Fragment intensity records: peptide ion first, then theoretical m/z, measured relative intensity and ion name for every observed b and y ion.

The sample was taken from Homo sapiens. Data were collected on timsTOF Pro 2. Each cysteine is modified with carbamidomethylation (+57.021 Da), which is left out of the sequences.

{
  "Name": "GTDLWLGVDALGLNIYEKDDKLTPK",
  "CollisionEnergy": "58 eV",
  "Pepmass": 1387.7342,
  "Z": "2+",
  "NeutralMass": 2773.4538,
  "mass_to_charge": [573.267,586.392,701.419,1141.589,1576.858],
  "intensity": [333,507,304,1000,362],
  "ion": ["b5","y5","y6","b11","y13"]
}

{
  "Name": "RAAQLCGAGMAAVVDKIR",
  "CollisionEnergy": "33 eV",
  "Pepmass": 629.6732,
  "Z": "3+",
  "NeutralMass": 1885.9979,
  "mass_to_charge": [299.183,365.235,379.192,414.711,416.298,427.241,436.272,443.222,501.792,508.742,530.303,531.325,540.325,544.260,579.779,629.313,630.393,700.356,729.462,757.377,800.499,828.414,871.536,885.436,1002.576,1016.476,1059.598,1087.514,1158.551,1187.656,1257.619,1347.687],
  "intensity": [269,249,178,335,431,244,411,167,228,203,162,929,183,167,259,244,1000,234,376,147,274,51,239,498,249,51,107,396,51,330,239,167],
  "ion": ["b3","y6²⁺","b7²⁺","b8²⁺","y3","b4","y8²⁺","b9²⁺","y9²⁺","b10²⁺","y10²⁺","y4","b5","b11²⁺","b12²⁺","b13²⁺","y5","b6","y6","b7","y7","b8","y8","b9","y9","b10","y10","b11","b12","y12","b13","y13"]
}

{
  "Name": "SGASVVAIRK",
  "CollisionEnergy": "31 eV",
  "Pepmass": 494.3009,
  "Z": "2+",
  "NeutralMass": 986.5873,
  "mass_to_charge": [402.198,487.335,586.404,685.472,772.504],
  "intensity": [548,409,1000,495,140],
  "ion": ["b5","y4","y5","y6","y7"]
}

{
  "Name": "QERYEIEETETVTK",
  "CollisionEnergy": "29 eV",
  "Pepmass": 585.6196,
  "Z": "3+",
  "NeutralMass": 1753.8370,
  "mass_to_charge": [248.160,339.687,347.229,353.661,414.210,448.277,474.725,577.273,577.319,589.770,654.291,678.367,706.315,749.375,754.349,804.873,807.409,813.896,819.400,936.452,948.442,1049.536,1178.532],
  "intensity": [270,353,383,407,168,258,629,168,539,186,60,623,1000,245,144,299,581,503,425,497,251,275,287],
  "ion": ["y2","y6²⁺","y3","b5²⁺","b3","y4","b7²⁺","b4","y5","b9²⁺","b10²⁺","y6","b5","y12²⁺","b12²⁺","b13²⁺","y7","y13²⁺","b6","y8","b7","y9","b9"]
}

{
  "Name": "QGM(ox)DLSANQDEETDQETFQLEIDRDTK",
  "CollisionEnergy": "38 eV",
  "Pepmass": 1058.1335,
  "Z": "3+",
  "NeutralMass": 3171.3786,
  "mass_to_charge": [333.123,438.725,448.150,495.267,519.289,559.296,561.234,634.315,683.354,811.905,919.942,984.463,1106.498,1170.527,1227.549,1263.067,1306.583,1420.639,1494.157],
  "intensity": [504,1000,571,748,386,227,168,403,252,109,454,92,546,504,177,260,319,101,92],
  "ion": ["b3","y7²⁺","b4","y8²⁺","y4","y9²⁺","b5","y5","y11²⁺","y13²⁺","y15²⁺","y16²⁺","y18²⁺","y19²⁺","y20²⁺","y21²⁺","y22²⁺","y24²⁺","y25²⁺"]
}

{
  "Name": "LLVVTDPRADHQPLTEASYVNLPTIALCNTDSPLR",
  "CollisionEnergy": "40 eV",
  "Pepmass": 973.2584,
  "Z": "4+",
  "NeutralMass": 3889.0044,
  "mass_to_charge": [227.175,385.256,425.312,472.288,481.722,538.264,587.315,630.324,641.387,688.362,729.375,778.433,802.405,962.436,972.513,974.004,1054.045,1075.520,1103.579,1146.557,1160.600,1217.142,1217.664,1316.193,1345.722,1372.734,1408.253,1457.742,1464.795,1656.907],
  "intensity": [168,129,218,911,594,1000,208,683,109,218,752,465,822,267,119,238,525,475,119,386,515,257,208,99,208,238,109,416,218,327],
  "ion": ["b2","y3","b4","y4","y8²⁺","y9²⁺","y5","y11²⁺","b6","y6","y13²⁺","b14²⁺","y7","y8","b18²⁺","y17²⁺","b19²⁺","y9","b20²⁺","y10","b21²⁺","b22²⁺","b11","b24²⁺","b12","b25²⁺","b26²⁺","y13","b27²⁺","b15"]
}

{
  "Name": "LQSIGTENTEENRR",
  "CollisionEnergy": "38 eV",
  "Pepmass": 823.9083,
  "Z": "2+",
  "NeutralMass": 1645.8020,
  "mass_to_charge": [242.150,329.182,331.220,442.266,445.263,499.287,574.306,703.348,729.378,804.396,918.439,944.468,1073.511,1148.529,1202.554,1205.551,1318.635,1405.667,1472.698],
  "intensity": [273,598,461,427,111,179,1000,85,239,641,205,85,111,350,197,256,103,85,85],
  "ion": ["b2","b3","y2","b4","y3","b5","y4","y5","b7","y6","y7","b9","b10","y9","b11","y10","y11","y12","b13"]
}